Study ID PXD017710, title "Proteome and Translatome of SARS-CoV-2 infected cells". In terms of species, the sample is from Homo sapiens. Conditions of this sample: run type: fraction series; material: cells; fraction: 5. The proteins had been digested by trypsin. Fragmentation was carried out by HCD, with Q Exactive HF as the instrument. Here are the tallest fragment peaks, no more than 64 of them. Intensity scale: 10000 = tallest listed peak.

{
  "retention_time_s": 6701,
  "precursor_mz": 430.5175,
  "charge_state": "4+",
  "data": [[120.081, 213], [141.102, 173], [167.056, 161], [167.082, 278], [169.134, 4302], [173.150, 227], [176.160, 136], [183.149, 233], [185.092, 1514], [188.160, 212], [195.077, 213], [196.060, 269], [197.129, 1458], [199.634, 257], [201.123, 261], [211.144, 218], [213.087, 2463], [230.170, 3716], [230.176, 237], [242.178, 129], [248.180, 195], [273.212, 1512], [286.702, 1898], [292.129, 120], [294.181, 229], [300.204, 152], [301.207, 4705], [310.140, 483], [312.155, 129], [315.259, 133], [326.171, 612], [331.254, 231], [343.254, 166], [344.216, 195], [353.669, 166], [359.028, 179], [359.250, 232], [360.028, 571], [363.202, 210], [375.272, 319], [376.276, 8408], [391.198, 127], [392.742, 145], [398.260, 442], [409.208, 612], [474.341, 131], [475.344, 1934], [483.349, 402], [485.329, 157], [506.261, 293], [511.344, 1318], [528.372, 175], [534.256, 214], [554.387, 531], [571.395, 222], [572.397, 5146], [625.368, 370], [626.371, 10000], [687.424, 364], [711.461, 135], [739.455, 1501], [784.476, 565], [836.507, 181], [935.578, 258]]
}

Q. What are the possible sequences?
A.
  (tmt)-APLDIPVPDPVK(tmt) (99%)

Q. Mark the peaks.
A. 169.13 is int. PV-CO, 183.15 is int. PL-CO, 185.09 is int. PD-CO, 197.13 is int. PV, 211.14 is int. PL, 213.09 is int. PD, 230.17 is tag ion, 273.21 is a1, 286.70 is y3(2+), 294.18 is int. PVP, 301.21 is b1, 310.14 is int. PDP, 312.16 is int. VPD, 326.17 is int. PLD, 344.22 is y4(2+), 359.25 is y1-NH3, 376.28 is y1, 392.74 is y5(2+), 398.26 is b2, 409.21 is int. PVPD, 475.34 is y2, 483.35 is a3, 506.26 is int. PVPDP, 511.34 is b3, 554.39 is y3-H2O, 572.40 is y3, 626.37 is b4, 687.42 is y4, 711.46 is a5, 739.46 is b5, 784.48 is y5, 836.51 is b6, 935.58 is b7

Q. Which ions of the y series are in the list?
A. y1, y2, y3, y4 and y5.

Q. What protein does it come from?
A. Proteasome activator complex subunit 1 (PSME1, Q06323), residues 59 to 70.

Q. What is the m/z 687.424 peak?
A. The peak at m/z 687.424 belongs to y4, i.e. the last 4 residues (DPVK), charge 1+.